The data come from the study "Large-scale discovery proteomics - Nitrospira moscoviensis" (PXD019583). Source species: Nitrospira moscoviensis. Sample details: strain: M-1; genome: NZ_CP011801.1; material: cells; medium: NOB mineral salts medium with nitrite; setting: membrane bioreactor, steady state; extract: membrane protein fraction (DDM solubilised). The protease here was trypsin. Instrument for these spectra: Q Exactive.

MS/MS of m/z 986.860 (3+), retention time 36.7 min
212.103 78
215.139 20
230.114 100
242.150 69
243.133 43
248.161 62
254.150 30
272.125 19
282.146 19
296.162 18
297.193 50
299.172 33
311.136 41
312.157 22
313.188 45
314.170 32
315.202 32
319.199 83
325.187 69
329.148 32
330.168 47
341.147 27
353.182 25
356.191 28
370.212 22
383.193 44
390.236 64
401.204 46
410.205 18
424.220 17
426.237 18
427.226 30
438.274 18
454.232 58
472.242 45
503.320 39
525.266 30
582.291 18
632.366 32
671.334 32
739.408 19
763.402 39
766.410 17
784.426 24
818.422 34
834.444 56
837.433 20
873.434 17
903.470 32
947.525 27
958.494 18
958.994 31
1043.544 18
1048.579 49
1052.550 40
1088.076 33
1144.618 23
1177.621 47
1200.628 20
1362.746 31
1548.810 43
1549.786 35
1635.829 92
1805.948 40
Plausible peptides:
1. AASLEAQLAGLQGISGEK[Carbamidomethyl]ETLAMELAATK, strong
Modified residues: carbamidomethylation on K18
Molecular formula: C126H216N34O45S
Calculated mass: 2957.5380 Da
Explained intensity: 80%
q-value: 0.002
Observed mass: 2957.558 Da
Stretches of unproven order: A1-S3, L4-E5, A6-Q7, G10-Q12, G13-I14, G16-E17, T28-K29
Peak annotations: b3-H2O+ = 212.103, int. TL = 215.139, b3+ = 230.114, int. QL = 242.150, int. LE = 243.133, y2+ = 248.161, int. LEA-H2O = 296.162, int. GLQ = 299.172, int. EAQ-H2O = 311.136, int. SLE-H2O = 312.157, int. AQL = 313.188, int. LEA = 314.170, y3+ = 319.199, b4-H2O+ = 325.187, int. EAQ = 329.148, int. SLE = 330.168, int. GLQG = 356.191, int. QLAG = 370.212, y4+ = 390.236, int. ASLE = 401.204, b5-H2O+ = 454.232, b5+ = 472.242, y5+ = 503.320, b6-H2O+ = 525.266, y6+ = 632.366, b7+ = 671.334, y7+ = 763.402, b8-H2O+ = 766.410, b8+ = 784.426, y15++ = 818.422, y8+ = 834.444, y17++ = 903.470, y9+ = 947.525, y18-H2O++ = 958.494, y18-NH3++ = 958.994, y20-H2O++ = 1043.544, y10+ = 1048.579, y20++ = 1052.550, y21++ = 1088.076, y22++ = 1144.618, y11+ = 1177.621, y12+ = 1362.746, y14+ = 1548.810, y15+ = 1635.829, y17+ = 1805.948